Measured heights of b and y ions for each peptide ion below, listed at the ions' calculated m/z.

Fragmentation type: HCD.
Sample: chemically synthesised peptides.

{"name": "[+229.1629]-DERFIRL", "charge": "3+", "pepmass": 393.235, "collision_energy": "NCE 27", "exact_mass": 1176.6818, "moz": [132.102, 288.203, 315.674, 345.197, 352.732, 389.208, 401.287, 417.253, 445.750, 474.240, 548.355], "RelativeIntensity": [4.0, 4.0, 3.0, 78.0, 8.0, 2.0, 3.0, 100.0, 2.0, 3.0, 7.0], "ann": ["y1", "y2", "b3²⁺", "b1", "y5²⁺", "b4²⁺", "y3", "y6²⁺", "b5²⁺", "b2", "y4"]}

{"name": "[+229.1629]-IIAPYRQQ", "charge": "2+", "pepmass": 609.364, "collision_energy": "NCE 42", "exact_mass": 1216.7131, "moz": [147.076, 275.135, 343.254, 431.236, 456.338, 472.300, 527.375, 536.329, 594.299, 624.428, 691.352, 762.389, 787.492, 875.473], "RelativeIntensity": [11.0, 4.0, 77.0, 5.0, 62.0, 17.0, 100.0, 3.0, 2.0, 5.0, 23.0, 23.0, 12.0, 37.0], "ann": ["y1", "y2", "b1", "y3", "b2", "b6²⁺", "b3", "b7²⁺", "y4", "b4", "y5", "y6", "b5", "y7"]}

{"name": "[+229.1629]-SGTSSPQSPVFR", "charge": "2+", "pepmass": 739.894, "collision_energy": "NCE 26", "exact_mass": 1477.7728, "moz": [175.119, 317.202, 322.187, 374.224, 475.271, 518.309, 562.303, 605.341, 649.335, 733.399, 830.452, 874.447, 917.484, 961.479, 1004.516, 1105.564, 1157.600, 1162.585, 1304.668], "RelativeIntensity": [100.0, 32.0, 5.0, 14.0, 23.0, 22.0, 25.0, 11.0, 62.0, 5.0, 47.0, 27.0, 49.0, 54.0, 22.0, 10.0, 24.0, 28.0, 26.0], "ann": ["y1", "b1", "y2", "b2", "b3", "y4", "b4", "y5", "b5", "y6", "y7", "b7", "y8", "b8", "y9", "y10", "b10", "y11", "b11"]}

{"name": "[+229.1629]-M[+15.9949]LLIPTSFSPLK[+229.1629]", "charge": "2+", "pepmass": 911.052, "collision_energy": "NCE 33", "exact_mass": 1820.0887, "moz": [376.276, 377.206, 490.290, 553.326, 586.413, 603.374, 673.445, 716.458, 820.513, 907.545, 914.558, 1001.590, 1008.593, 1105.646, 1148.659, 1218.729, 1235.691, 1331.814, 1444.898, 1445.828], "RelativeIntensity": [14.0, 10.0, 10.0, 2.0, 28.0, 34.0, 13.0, 51.0, 6.0, 7.0, 1.0, 1.0, 3.0, 100.0, 1.0, 15.0, 2.0, 6.0, 4.0, 1.0], "ann": ["y1", "b1", "b2", "y8²⁺", "y3", "b3", "y4", "b4", "y5", "y6", "b6", "b7", "y7", "y8", "b8", "y9", "b9", "y10", "y11", "b11"]}

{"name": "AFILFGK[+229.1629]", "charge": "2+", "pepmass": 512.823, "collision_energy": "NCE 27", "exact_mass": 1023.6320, "moz": [219.113, 332.197, 347.228, 376.276, 403.771, 433.297, 445.281, 580.366, 592.349, 649.371, 693.450, 806.534], "RelativeIntensity": [48.0, 61.0, 3.0, 9.0, 3.0, 79.0, 13.0, 100.0, 2.0, 1.0, 42.0, 5.0], "ann": ["b2", "b3", "y4²⁺", "y1", "y5²⁺", "y2", "b4", "y3", "b5", "b6", "y4", "y5"]}

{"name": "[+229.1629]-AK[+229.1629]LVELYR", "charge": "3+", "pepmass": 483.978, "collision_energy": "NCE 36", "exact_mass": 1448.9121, "moz": [175.119, 301.207, 329.736, 338.182, 386.278, 435.812, 451.266, 500.334, 556.876, 575.363, 580.309, 638.407, 679.377, 792.461, 999.660, 1112.744], "RelativeIntensity": [41.0, 5.0, 9.0, 3.0, 16.0, 20.0, 16.0, 100.0, 48.0, 9.0, 8.0, 17.0, 7.0, 7.0, 4.0, 1.0], "ann": ["y1", "b1", "b2²⁺", "y2", "b3²⁺", "b4²⁺", "y3", "b5²⁺", "b6²⁺", "y7²⁺", "y4", "b7²⁺", "y5", "y6", "b5", "b6"]}

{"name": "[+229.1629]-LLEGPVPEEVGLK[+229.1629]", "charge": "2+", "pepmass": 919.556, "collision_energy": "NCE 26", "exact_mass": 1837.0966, "moz": [343.254, 376.276, 456.338, 489.360, 500.797, 546.381, 585.381, 627.369, 642.402, 645.450, 739.455, 748.432, 774.492, 838.524, 903.535, 1000.588, 1064.619, 1099.656, 1193.661, 1196.709, 1253.730, 1292.730, 1349.751, 1382.773, 1462.835, 1495.857], "RelativeIntensity": [40.0, 32.0, 43.0, 7.0, 5.0, 31.0, 100.0, 4.0, 34.0, 21.0, 3.0, 7.0, 13.0, 81.0, 2.0, 98.0, 12.0, 3.0, 16.0, 29.0, 77.0, 19.0, 8.0, 31.0, 15.0, 27.0], "ann": ["b1", "y1", "b2", "y2", "y7²⁺", "y3", "b3", "y10²⁺", "b4", "y4", "b5", "y12²⁺", "y5", "b6", "y6", "y7", "b8", "y8", "b9", "y9", "y10", "b10", "b11", "y11", "b12", "y12"]}

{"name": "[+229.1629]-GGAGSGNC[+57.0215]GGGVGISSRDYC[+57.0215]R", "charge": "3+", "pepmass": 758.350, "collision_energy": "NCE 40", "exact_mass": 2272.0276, "moz": [175.119, 287.192, 335.150, 344.213, 385.174, 415.250, 472.206, 472.272, 498.213, 557.259, 559.304, 606.793, 613.240, 616.325, 635.304, 663.815, 692.325, 730.368, 772.341, 857.873, 888.418, 890.399, 901.389, 929.900, 947.420, 965.418, 993.929, 1004.442, 1049.965, 1061.463, 1113.511, 1160.532, 1217.553], "RelativeIntensity": [62.0, 13.0, 10.0, 12.0, 5.0, 27.0, 4.0, 26.0, 100.0, 3.0, 26.0, 3.0, 20.0, 42.0, 4.0, 3.0, 8.0, 54.0, 6.0, 5.0, 27.0, 9.0, 8.0, 4.0, 11.0, 4.0, 7.0, 19.0, 21.0, 38.0, 7.0, 8.0, 13.0], "ann": ["y1", "b1", "y2", "b2", "y5²⁺", "b3", "y7²⁺", "b4", "y3", "y9²⁺", "b5", "y10²⁺", "y4", "b6", "y11²⁺", "y12²⁺", "y13²⁺", "b7", "y14²⁺", "y16²⁺", "b18²⁺", "b8", "y17²⁺", "y18²⁺", "b9", "y19²⁺", "y20²⁺", "b10", "b20²⁺", "b11", "y9", "b12", "b13"]}

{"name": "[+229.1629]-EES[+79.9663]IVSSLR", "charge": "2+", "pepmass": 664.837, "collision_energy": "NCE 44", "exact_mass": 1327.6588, "moz": [175.119, 288.203, 359.213, 375.235, 462.267, 488.255, 561.336, 674.420], "RelativeIntensity": [100.0, 12.0, 36.0, 11.0, 17.0, 22.0, 10.0, 8.0], "ann": ["y1", "y2", "b1", "y3", "y4", "b2", "y5", "y6"]}